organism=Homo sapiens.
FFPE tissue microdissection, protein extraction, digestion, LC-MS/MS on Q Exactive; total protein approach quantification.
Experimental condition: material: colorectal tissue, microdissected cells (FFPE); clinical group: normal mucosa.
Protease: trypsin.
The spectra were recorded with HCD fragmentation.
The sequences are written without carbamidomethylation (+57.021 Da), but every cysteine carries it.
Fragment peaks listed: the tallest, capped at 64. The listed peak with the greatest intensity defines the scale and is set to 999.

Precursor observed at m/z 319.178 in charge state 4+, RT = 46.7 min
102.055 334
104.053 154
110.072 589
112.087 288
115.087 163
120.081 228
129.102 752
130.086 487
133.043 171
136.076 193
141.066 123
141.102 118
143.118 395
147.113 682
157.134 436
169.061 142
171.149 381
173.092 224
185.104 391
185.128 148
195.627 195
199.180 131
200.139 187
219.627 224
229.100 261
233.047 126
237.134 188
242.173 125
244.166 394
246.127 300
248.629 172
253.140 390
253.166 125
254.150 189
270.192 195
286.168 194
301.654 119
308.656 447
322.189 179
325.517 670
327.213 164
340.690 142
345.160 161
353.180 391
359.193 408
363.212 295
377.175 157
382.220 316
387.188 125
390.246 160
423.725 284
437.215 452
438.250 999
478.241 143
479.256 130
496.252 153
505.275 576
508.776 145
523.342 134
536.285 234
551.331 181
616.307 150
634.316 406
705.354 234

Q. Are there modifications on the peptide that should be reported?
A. Negative.

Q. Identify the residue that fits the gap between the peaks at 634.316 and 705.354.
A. The gap equals 71.038 and corresponds to alanine (A), which has a residue mass of 71.037.

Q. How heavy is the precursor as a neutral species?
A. 1272.683 Da; that is (m/z − 1.00728) times 4.

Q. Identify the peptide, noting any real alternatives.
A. EGLRLAEDRSK
Probability: 0.99
Other contenders: none

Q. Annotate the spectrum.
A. a1 = 102.06; Imm-R-NH3 = 112.09; y1-H2O = 129.10; y1-NH3 = 130.09; y1 = 147.11; internal LA-CO = 157.13; b2-H2O = 169.06; internal LA = 185.13; y3(2+) = 195.63; b4-H2O(2+) = 219.63; y4(2+) = 253.14; internal LR = 270.19; y5-H2O(2+) = 308.66; y8(3+) = 325.52; internal GLR = 327.21; y6(2+) = 353.18; y9(3+) = 363.21; y10(3+) = 382.22; y3 = 390.25; b4-H2O = 438.25; y8-NH3(2+) = 479.26; y4 = 505.28; b5-H2O = 551.33; y5-H2O = 616.31; y5 = 634.32; y6 = 705.35

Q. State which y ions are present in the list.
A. y1, y3, y4, y5, y6, y8, y9 and y10.